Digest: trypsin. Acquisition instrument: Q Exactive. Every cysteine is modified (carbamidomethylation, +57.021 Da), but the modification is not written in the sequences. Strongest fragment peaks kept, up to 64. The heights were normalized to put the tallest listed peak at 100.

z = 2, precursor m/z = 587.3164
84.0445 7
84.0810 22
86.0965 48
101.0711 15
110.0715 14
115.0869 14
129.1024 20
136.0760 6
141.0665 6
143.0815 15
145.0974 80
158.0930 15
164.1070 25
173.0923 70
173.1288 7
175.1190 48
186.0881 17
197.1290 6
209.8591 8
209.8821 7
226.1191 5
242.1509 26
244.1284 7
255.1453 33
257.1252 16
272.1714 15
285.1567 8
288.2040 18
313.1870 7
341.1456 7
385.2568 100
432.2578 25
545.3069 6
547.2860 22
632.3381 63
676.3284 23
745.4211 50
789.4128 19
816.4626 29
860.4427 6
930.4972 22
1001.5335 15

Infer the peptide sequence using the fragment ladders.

The neutral mass of the precursor (m/z 587.3164, 2+) is 1172.618 Da.

y-ion series, C-terminus onward, starting at 19.018 (water plus a proton):
y1 175.1190: +156.1012 = R
y2 288.2040: +113.0850 = L/I
y4 545.3069: +257.1029 = tentatively A + W, or C(+57.02) + P, or E + Q, order unknown
y5 632.3381: +87.0312 = S
y6 745.4211: +113.0830 = L/I
y7 816.4626: +71.0415 = A
y8 930.4972: +114.0346 = N
y9 1001.5335: +71.0363 = A
Delta (MH+ - last y): 172.09 = tentatively A + T, order unknown

Take a proton (1.007) as the start and read the b series from the N-terminus:
b2 173.0923: +172.0850 = tentatively A + T, order unknown
b3 244.1284: +71.0361 = A

These steps get as far as {172.0850}ANALS{257.1029}LR, leaving the gaps open. L stands for leucine or isoleucine, which have the same mass.

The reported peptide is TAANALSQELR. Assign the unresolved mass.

TA weighs 172.085, for the gap of 172.0850.
QE weighs 257.101, for the gap of 257.1029.
The peptide's calculated mass is 1172.615 Da.

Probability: 99%
Peak identities:
m/z 175.1190: y1
m/z 288.2040: y2
m/z 545.3069: y4
m/z 632.3381: y5
m/z 745.4211: y6
m/z 816.4626: y7
m/z 930.4972: y8
m/z 1001.5335: y9
m/z 173.0923: b2
m/z 244.1284: b3
m/z 158.0930: y1-NH3
m/z 226.1191: b3-H2O
m/z 341.1456: b4-NH3
m/z 145.0974: a2
m/z 115.0869: internal-AA-CO
m/z 143.0815: internal-AA
m/z 186.0881: internal-AN
m/z 257.1252: internal-AAN
m/z 84.0445: imm E-H2O
m/z 86.0965: imm L/I
m/z 101.0711: imm Q